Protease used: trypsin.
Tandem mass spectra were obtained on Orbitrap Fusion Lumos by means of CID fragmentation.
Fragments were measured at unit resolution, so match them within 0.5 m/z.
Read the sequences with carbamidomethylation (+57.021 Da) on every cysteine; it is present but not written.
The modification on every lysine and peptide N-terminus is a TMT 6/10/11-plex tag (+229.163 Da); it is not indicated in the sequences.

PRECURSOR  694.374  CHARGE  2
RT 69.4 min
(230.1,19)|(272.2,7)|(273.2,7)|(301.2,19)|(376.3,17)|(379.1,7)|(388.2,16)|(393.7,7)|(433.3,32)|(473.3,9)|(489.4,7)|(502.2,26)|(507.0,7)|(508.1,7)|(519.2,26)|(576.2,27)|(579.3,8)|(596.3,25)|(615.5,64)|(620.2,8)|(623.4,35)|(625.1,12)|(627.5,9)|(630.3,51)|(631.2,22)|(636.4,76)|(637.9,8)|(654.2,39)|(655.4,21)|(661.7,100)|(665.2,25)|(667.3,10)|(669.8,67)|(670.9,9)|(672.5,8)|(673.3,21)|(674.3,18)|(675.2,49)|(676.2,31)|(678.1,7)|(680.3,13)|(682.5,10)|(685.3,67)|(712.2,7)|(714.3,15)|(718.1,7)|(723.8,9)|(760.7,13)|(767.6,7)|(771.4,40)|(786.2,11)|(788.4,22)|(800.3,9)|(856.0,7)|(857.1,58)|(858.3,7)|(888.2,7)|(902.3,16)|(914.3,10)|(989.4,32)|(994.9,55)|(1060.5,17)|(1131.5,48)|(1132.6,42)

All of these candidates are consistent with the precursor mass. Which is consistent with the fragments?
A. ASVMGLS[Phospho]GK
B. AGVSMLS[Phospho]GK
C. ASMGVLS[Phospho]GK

Answer: C
Matched b and y ions by option: 6 for A, 5 for B and 8 for C.

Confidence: 0.99
Peak labels: b1 = 301.2; y1 = 376.3; b2 = 388.2; y2 = 433.3; y3-H3PO4 = 502.2; b3 = 519.2; b4 = 576.2; y4-H3PO4 = 615.5; b5 = 675.2; precursor-H2O++ = 685.3; y5-H3PO4 = 714.3; y6-H3PO4 = 771.4; b6 = 788.4; y7-H3PO4 = 902.3; b8-H3PO4 = 914.3; y8-H3PO4 = 989.4